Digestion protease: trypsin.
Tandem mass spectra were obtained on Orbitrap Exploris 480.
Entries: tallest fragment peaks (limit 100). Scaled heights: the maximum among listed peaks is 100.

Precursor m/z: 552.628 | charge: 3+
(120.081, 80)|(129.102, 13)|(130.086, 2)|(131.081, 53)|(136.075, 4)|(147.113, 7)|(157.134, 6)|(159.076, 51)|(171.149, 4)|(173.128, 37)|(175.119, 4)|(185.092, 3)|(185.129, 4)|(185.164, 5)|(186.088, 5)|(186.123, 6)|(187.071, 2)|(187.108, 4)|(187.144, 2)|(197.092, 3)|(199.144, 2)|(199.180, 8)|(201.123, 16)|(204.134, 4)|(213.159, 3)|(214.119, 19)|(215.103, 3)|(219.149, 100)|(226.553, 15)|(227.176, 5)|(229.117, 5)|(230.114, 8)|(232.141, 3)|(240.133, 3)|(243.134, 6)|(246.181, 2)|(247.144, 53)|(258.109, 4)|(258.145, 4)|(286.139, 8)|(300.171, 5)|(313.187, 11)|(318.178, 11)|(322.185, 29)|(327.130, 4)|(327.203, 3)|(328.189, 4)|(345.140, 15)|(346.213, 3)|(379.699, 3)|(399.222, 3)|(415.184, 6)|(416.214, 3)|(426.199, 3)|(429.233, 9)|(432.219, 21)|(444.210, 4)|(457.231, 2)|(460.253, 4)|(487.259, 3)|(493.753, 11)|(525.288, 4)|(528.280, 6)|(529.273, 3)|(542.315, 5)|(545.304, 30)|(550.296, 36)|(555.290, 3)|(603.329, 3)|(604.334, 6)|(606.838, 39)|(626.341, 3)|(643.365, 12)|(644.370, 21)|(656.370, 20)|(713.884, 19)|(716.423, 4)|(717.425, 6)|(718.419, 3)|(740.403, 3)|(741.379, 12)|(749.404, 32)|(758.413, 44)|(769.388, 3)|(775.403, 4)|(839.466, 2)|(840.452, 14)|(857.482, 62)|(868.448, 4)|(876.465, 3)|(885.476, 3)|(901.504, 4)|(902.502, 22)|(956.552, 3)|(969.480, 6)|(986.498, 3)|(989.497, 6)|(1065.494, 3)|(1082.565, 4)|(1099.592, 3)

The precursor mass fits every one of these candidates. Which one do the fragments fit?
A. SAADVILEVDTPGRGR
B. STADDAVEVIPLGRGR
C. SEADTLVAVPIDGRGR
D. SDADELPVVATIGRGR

A, peptide SAADVILEVDTPGRGR. For the b and y ions, the match counts are 20 for A, 3 for B, 3 for C and 3 for D.

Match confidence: 99%
Assignments:
| m/z | ion |
|---|---|
| 131.081 | a2 |
| 159.076 | b2 |
| 175.119 | y1 |
| 230.114 | b3 |
| 232.141 | y2 |
| 258.109 | int AAD |
| 286.139 | int ADV |
| 322.185 | y6++ |
| 327.130 | b4-H2O |
| 328.189 | int DVI |
| 345.140 | b4 |
| 379.699 | y7++ |
| 399.222 | int ADVI |
| 416.214 | a5 |
| 426.199 | b5-H2O |
| 429.233 | y8++ |
| 444.210 | b5 |
| 457.231 | int LEVD |
| 493.753 | y9++ |
| 525.288 | y5-NH3 |
| 542.315 | y5 |
| 550.296 | y10++ |
| 606.838 | y11++ |
| 626.341 | y6-NH3 |
| 643.365 | y6 |
| 656.370 | y12++ |
| 713.884 | y13++ |
| 740.403 | y14-H2O++ |
| 741.379 | b15++ |
| 749.404 | y14++ |
| 969.480 | y9-NH3 |
| 986.498 | y9 |
| 1082.565 | y10-NH3 |
| 1099.592 | y10 |